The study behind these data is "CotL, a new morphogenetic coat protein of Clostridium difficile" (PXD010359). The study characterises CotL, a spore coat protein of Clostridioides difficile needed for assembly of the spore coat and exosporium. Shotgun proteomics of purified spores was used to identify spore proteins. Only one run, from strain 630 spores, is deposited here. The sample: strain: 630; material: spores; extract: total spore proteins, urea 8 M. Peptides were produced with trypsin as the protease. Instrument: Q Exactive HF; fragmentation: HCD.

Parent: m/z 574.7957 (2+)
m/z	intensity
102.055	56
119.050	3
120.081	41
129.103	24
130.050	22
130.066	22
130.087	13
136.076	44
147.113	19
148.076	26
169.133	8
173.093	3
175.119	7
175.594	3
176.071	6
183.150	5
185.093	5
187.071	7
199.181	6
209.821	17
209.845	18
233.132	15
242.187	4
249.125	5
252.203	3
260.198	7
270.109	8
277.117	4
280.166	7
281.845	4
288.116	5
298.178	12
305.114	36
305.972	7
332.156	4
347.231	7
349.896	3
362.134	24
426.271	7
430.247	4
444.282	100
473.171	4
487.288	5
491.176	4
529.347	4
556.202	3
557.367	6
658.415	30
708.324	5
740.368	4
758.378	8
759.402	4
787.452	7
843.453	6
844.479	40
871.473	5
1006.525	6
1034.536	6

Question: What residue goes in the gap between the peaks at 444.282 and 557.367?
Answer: Spacing 113.085 -> leucine or isoleucine (L/I), residue mass 113.084.

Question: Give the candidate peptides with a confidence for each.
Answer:
1) [Formyl]-FEGETLPSLK 0.85
2) anything else 0.15

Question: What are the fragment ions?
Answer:
Imm-E 102.055
Imm-F 120.081
y1-H2O 129.103
y1-NH3 130.087
y1 147.113
a1 148.076
b1 176.071
PS internal 185.093
EG internal 187.071
y2-H2O 242.187
y2 260.198
a2 277.117
LPS-H2O internal 280.166
LPS internal 298.178
b2 305.114
y3 347.231
b3 362.134
y4-H2O 426.271
y4 444.282
b4-H2O 473.171
b4 491.176
y5 557.367
y6 658.415
y7 787.452
y8 844.479

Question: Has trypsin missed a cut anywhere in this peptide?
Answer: No missed cleavages.

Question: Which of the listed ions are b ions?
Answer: b1, b2, b3 and b4.